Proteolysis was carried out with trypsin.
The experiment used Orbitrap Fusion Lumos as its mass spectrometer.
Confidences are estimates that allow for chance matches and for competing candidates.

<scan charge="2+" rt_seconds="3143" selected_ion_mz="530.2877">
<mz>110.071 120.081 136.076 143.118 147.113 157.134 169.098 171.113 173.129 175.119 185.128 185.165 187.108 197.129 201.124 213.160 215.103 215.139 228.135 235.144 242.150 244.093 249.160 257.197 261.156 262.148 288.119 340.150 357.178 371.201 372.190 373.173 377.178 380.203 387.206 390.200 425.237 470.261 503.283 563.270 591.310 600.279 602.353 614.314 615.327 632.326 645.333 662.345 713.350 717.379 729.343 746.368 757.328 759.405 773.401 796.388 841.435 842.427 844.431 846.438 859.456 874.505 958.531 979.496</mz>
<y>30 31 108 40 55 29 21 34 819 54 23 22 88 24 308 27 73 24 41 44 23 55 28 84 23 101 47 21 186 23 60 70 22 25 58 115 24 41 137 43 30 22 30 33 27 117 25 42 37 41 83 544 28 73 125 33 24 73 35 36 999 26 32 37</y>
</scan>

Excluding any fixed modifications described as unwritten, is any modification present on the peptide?
No, none.

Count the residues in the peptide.
Residue count: 9.

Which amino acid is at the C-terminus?
Lysine [K].

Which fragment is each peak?
147.113 (y1+ +K); 390.200 (y3+ +QD); 503.283 (y4+ +L); 632.326 (y5+ +E); 746.368 (y6+ +N); 859.456 (y7+ +I); 958.531 (y8+ +V); 201.124 (b2+ +TV); 372.190 (y3-H2O+); 373.173 (y3-NH3+); 614.314 (y5-H2O+); 729.343 (y6-NH3+); 841.435 (y7-H2O+); 842.427 (y7-NH3+); 173.129 (a2+); 185.165 (internal VI-CO); 213.160 (internal VI); 228.135 (internal IN); 242.150 (internal LQ); 244.093 (internal NE); 357.178 (internal INE); 470.261 (internal INEL)

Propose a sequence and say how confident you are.
TVINELQDK (prob. 0.99)

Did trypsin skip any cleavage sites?
Missed cleavages: none.

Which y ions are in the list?
y1, y3, y4, y5, y6, y7 and y8.